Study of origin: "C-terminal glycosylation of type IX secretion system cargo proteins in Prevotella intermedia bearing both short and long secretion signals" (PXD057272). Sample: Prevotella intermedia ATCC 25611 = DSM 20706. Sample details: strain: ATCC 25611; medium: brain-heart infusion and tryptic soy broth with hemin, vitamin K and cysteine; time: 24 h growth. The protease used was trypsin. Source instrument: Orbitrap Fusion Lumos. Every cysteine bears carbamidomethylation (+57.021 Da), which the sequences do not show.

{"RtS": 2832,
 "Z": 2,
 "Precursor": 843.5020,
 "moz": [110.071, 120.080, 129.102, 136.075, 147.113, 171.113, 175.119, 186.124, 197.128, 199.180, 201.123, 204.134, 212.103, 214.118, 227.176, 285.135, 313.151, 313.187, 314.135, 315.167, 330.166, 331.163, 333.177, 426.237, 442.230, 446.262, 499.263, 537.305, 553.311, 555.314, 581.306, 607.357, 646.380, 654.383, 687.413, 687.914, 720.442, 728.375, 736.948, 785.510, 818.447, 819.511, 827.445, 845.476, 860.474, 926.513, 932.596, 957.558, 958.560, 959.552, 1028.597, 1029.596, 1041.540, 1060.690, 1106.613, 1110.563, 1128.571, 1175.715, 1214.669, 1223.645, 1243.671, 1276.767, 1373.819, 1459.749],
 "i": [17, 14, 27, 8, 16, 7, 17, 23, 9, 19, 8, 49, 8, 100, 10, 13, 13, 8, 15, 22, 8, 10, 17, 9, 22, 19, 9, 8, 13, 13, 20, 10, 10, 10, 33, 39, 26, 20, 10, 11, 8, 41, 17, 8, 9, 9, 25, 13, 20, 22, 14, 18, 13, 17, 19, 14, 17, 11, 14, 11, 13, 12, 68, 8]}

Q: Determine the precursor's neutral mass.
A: The m/z less the proton mass (1.00728), all multiplied by 2, is 1684.989 Da.

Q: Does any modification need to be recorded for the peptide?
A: No, there is none to report.

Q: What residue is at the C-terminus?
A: R = arginine.

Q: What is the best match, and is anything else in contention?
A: VNVPTDKIVLATIFR [99%]

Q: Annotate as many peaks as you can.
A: {"b2": 214.12, "y12": 1373.82, "y7": 819.51, "y12++ isotope": 687.91, "y12++": 687.41, "y6": 720.44, "y8": 932.60, "a2": 186.12, "int(PTDK)": 442.23, "y1": 175.12, "y9": 1060.69, "int(PTD)": 314.14, "Imm-F": 120.08, "int(PTDKI)": 555.31, "y11": 1276.77, "y10": 1175.72, "int(PTDKIV)": 654.38, "y5": 607.36, "y13++": 736.95, "b3": 313.19}
Likely co-fragmented peptide: ASATLHFVVDSILEGK [z=2] - y1 147.11, y2 204.13, b4 331.16, y3 333.18, y4 446.26, b6 581.31, y6 646.38, b7 728.38, b8 827.45, y8 860.47, b9 926.51, b10 1041.54, y10 1106.61, b11 1128.57, y11 1243.67